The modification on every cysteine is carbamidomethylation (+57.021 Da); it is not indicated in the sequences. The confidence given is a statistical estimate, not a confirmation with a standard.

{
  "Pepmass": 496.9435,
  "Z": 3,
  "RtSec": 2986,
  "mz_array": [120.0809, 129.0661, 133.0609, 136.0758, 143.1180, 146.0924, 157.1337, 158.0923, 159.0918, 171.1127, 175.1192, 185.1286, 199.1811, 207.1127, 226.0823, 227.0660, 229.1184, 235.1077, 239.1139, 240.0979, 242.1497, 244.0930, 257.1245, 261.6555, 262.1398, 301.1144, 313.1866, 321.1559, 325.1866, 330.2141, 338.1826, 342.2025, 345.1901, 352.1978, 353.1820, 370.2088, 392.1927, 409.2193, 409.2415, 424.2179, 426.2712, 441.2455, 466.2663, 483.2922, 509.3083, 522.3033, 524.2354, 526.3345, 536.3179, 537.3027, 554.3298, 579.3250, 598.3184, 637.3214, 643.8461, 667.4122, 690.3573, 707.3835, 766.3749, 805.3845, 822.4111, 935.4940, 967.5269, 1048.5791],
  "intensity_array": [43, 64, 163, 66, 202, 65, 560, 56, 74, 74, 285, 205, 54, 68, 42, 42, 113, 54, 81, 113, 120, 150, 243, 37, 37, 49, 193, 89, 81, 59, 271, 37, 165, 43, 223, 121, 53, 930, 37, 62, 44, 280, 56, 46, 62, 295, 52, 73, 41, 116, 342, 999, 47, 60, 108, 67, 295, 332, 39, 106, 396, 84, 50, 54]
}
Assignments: 175.1192 is y1; 338.1826 is y2; 409.2193 is y3; 522.3033 is y4; 261.6555 is y4++; 579.3250 is y5; 707.3835 is y6; 822.4111 is y7; 935.4940 is y8; 1048.5791 is y9; 185.1286 is b2; 313.1866 is b3; 441.2455 is b4; 554.3298 is b5; 667.4122 is b6; 967.5269 is b9; 158.0923 is y1-NH3; 321.1559 is y2-NH3; 392.1927 is y3-NH3; 690.3573 is y6-NH3; 805.3845 is y7-NH3; 643.8461 is y11-H2O++; 424.2179 is b4-NH3; 536.3179 is b5-H2O; 537.3027 is b5-NH3; 157.1337 is a2; 526.3345 is a5; 143.1180 is internal GL-CO; 171.1127 is internal GL; 207.1127 is internal AY-CO; 229.1184 is internal LD; 235.1077 is internal AY; 242.1497 is internal IQ; 244.0930 is internal DQ; 257.1245 is internal QQ; 301.1144 is internal DQG; 342.2025 is internal LLD; 370.2088 is internal IQQ; 483.2922 is internal IQQL; 136.0758 is immonium Y
Peptide candidates:
1. AIQQLLDQGLAYR (99%)
Modifications: none
Chemical formula: C66H109N19O20
Mass error: -0.6 ppm
Cleavages seen: 11 of 12
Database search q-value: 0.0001
Protein's organism: Synechocystis sp.

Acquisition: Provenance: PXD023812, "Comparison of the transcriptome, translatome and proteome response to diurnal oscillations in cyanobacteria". Organism(s): Synechocystis sp. PCC 6803 substr. GT-I. The sample: strain: PCC 6803 substrain GT-I; material: cells; medium: BG-11; setting: turbidostat photobioreactor, artificial day-night light regime, 7% CO2. Cleaved with trypsin. Run on Q Exactive HF, fragmented with HCD.